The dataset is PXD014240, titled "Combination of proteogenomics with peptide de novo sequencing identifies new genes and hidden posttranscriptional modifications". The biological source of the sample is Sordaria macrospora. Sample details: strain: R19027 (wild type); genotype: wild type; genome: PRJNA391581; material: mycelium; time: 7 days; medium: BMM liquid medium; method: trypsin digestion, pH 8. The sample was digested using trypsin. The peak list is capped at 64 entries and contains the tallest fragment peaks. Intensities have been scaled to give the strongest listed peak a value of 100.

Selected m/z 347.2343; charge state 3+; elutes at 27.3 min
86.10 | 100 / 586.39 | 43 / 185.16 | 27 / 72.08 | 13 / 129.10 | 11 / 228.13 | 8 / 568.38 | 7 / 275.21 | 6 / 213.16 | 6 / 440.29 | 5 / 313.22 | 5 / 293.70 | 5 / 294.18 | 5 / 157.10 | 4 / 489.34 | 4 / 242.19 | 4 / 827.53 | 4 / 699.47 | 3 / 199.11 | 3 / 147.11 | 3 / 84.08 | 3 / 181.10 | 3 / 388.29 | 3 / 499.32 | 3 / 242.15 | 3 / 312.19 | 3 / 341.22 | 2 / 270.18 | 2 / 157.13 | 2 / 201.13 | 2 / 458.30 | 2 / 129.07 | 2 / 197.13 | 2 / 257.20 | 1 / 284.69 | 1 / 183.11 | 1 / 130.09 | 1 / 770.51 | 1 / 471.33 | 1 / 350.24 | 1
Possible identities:
* VILQRRVR [very low, 35%]
* VIQLRRVR [very low, 5%]
These differ by one swap of neighbours.
Explained peaks for the leading candidate:
- 72.08: immonium V
- 86.10: immonium L/I
- 185.16: a2
- 213.16: b2
- 242.15: internal-LQ
- 293.70: y4^2
- 568.38: y4-18
- 586.39: y4
- 827.53: y6